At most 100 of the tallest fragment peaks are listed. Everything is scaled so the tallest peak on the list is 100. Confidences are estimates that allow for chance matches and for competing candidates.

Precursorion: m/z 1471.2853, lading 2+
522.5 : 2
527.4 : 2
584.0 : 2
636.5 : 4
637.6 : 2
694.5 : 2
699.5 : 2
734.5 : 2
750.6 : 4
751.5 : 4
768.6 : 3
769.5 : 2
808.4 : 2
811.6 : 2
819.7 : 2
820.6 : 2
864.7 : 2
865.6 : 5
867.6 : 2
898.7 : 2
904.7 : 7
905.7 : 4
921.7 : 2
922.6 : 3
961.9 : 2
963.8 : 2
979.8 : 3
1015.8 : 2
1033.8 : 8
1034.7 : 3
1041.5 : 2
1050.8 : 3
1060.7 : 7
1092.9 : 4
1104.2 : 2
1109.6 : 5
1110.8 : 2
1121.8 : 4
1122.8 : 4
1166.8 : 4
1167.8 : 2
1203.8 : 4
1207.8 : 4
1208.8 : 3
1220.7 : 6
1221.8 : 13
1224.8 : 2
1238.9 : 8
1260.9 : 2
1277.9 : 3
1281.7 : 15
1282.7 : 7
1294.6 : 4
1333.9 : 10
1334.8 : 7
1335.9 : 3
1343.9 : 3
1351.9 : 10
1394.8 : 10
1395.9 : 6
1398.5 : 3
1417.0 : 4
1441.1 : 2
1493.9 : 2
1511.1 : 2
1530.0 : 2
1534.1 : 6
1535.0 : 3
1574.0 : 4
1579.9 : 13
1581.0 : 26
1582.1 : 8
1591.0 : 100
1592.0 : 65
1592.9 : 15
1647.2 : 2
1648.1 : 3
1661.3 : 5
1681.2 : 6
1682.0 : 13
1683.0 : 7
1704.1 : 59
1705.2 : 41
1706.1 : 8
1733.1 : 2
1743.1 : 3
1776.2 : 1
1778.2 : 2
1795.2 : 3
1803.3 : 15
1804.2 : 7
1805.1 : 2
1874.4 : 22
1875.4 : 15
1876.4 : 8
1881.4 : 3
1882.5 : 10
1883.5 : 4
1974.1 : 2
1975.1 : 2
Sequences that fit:
* QILGQLDGGSVAVLPVID(cam)STNQYLLDR	0.20
* QILGQLDGGSVAVLPVIDSTNQYLLD(cam)R	0.15
The peaks do not settle the modification site.
Observed mass: 2940.556 Da
Peak labels (first sequence): [(522.5, "b5-H2O"), (636.5, "b6-NH3"), (637.6, "b6-NH3 M+1"), (750.6, "b7-H2O"), (751.5, "b7-NH3"), (768.6, "b7"), (769.5, "b7 M+1"), (864.7, "b9-H2O"), (865.6, "b9-NH3"), (904.7, "y7-NH3"), (905.7, "y7-NH3 M+1"), (921.7, "y7"), (1109.6, "y9"), (1110.8, "y9 M+1"), (1121.8, "b12-H2O"), (1220.7, "b13-H2O"), (1221.8, "b13-NH3"), (1238.9, "b13"), (1281.7, "y10"), (1282.7, "y10 M+1"), (1294.6, "y24++"), (1333.9, "b14-H2O"), (1351.9, "b14"), (1394.8, "y11"), (1395.9, "y11 M+1"), (1493.9, "y12"), (1530.0, "b16-H2O"), (1574.0, "y13-NH3"), (1591.0, "y13"), (1592.0, "y13 M+1"), (1661.3, "b17"), (1704.1, "y14"), (1705.2, "y14 M+1"), (1803.3, "y15"), (1804.2, "y15 M+1"), (1874.4, "y16"), (1875.4, "y16 M+1")]

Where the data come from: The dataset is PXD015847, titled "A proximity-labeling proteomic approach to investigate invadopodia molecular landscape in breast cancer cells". Biological source: Homo sapiens. The sample: strain: MDA-MB-231; material: cells; extract: avidin pulldown of biotinylated proteins. Proteins were digested with trypsin. The instrument used was LTQ Orbitrap Velos. Fragment m/z values are accurate only to about 0.5.